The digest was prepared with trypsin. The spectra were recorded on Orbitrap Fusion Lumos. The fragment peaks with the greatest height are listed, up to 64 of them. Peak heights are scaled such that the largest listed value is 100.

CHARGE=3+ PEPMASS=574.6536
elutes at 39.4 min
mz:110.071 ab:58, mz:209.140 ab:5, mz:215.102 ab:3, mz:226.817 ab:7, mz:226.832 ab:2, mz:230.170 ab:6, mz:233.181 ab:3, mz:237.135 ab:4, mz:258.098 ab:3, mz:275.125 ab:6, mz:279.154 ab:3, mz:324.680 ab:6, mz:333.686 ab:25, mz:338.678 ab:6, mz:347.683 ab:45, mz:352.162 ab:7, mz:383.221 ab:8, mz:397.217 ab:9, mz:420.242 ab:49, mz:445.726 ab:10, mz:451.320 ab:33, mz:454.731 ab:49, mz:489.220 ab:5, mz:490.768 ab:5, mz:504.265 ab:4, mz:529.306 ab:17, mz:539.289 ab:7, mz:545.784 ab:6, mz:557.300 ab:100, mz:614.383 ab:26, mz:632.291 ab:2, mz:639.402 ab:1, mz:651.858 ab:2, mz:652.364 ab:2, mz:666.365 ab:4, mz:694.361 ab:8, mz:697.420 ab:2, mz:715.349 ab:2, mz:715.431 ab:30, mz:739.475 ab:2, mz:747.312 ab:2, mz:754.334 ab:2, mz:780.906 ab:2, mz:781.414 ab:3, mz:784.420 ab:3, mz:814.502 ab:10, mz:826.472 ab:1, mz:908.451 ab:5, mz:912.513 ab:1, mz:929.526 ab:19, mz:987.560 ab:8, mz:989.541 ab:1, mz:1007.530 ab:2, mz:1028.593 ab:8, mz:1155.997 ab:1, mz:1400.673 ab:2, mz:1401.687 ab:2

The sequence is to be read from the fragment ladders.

The precursor, m/z 574.6536 with charge state 3+, has neutral mass 1720.939 Da.

For the y series, read from the C-terminus and start from water plus a proton (19.018):
y1 451.320: +432.302 = K(+304.21)
y2 614.383: +163.063 = Y
y3 715.431: +101.048 = T
y4 814.502: +99.071 = V
y5 929.526: +115.024 = D
y6 1028.593: +99.067 = V
The whole peptide (MH+) lies 693.35 above the last y ion, matching a gap of unknown composition

The b ladder begins at 1.007 (a proton) and is read from the N-terminus:
b1 420.242: +419.235 = D with the terminal +304.21
b2 557.300: +137.058 = H
b3 694.361: +137.061 = H
b5 908.451: +214.090 = possibly D + V
b6 1007.530: +99.079 = V
Gap from the last b ion to MH+ - H2O: 696.41 = a gap of unknown composition

The matched sequence, [+304.2071]-DHHVDVTYK[+304.2071], has a theoretical mass of 1720.939 Da.

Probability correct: 99%
Assignments:
110.071 imm H
209.140 HV-CO internal
215.102 VD internal
237.135 HV internal
275.125 HH internal
279.154 b2^2+
338.678 b3-H2O^2+
347.683 b3^2+
352.162 HVD internal
397.217 b4^2+
420.242 b1
445.726 b5-H2O^2+
451.320 y1
454.731 b5^2+
489.220 HHVD internal
504.265 b6^2+
529.306 a2
539.289 b2-H2O
545.784 b7-H2O^2+
557.300 b2
614.383 y2
651.858 y8^2+
652.364 y8^2+ isotope
666.365 a3
694.361 b3
697.420 y3-H2O
715.431 y3
814.502 y4
908.451 b5
929.526 y5
1007.530 b6
1028.593 y6